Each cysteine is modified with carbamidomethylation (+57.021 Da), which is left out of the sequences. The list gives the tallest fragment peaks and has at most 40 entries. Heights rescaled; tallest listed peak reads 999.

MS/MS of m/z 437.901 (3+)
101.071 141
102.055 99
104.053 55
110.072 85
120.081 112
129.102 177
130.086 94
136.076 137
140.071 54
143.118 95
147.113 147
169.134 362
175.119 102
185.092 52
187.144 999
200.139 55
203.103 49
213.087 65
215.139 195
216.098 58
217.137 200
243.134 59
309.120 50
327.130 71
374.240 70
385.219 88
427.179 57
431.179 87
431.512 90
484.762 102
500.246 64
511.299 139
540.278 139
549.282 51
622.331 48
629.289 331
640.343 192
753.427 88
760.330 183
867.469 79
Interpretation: TLETNIEHNLK - 0.99
Chemical formula: C56H94N16O20
Calculated mass: 1310.6830 Da
Matched intensity: 53%
Protein's organism: Homo sapiens
Assignments: 102.055 = Imm-E, 110.072 = Imm-H, 129.102 = y1-H2O, 130.086 = y1-NH3, 147.113 = y1, 187.144 = a2, 215.139 = b2, 216.098 = internal-TN, 243.134 = internal-LE, 374.240 = y3, 484.762 = y8(2+), 511.299 = y4, 540.278 = y9-H2O(2+), 549.282 = y9(2+), 622.331 = y5-H2O, 640.343 = y5, 753.427 = y6, 867.469 = y7

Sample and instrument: In terms of species, the sample is from Homo sapiens. The sample: material: saliva; clinical group: healthy; fraction: 8. The method of fragmentation was HCD.